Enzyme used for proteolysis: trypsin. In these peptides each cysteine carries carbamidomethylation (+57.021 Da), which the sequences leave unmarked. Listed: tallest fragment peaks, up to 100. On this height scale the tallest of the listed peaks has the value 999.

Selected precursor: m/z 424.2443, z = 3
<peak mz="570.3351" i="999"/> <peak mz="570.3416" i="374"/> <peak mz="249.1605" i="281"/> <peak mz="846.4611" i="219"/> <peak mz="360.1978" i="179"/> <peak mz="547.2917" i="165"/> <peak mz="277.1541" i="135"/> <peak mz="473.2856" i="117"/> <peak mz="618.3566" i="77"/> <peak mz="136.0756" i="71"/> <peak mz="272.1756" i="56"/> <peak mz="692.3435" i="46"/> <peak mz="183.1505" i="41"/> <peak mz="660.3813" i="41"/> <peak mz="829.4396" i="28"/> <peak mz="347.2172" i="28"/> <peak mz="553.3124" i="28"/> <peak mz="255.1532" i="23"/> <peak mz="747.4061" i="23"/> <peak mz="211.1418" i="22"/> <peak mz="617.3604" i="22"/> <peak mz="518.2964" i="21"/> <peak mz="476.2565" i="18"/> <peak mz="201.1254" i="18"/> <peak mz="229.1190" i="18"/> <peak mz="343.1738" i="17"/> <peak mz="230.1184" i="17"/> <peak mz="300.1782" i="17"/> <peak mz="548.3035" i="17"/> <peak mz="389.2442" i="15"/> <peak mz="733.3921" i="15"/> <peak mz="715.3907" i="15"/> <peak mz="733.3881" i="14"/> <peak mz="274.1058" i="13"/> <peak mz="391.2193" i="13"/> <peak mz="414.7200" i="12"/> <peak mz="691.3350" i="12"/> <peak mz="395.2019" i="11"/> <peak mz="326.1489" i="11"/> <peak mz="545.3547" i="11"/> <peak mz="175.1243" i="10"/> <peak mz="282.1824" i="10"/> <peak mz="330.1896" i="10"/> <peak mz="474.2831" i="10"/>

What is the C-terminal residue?
Arginine, R.

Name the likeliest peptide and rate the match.
#1 MPPKVTSELLR: 95%

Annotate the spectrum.
m/z 175.1243: y1+
m/z 617.3604: y5+
m/z 473.2856: y8++
m/z 570.3416: y10++
m/z 326.1489: b3+
m/z 553.3124: b5+
m/z 277.1541: b5++
m/z 300.1782: y5-H2O++

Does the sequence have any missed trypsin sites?
The chain stayed uncut after K4, which makes 1.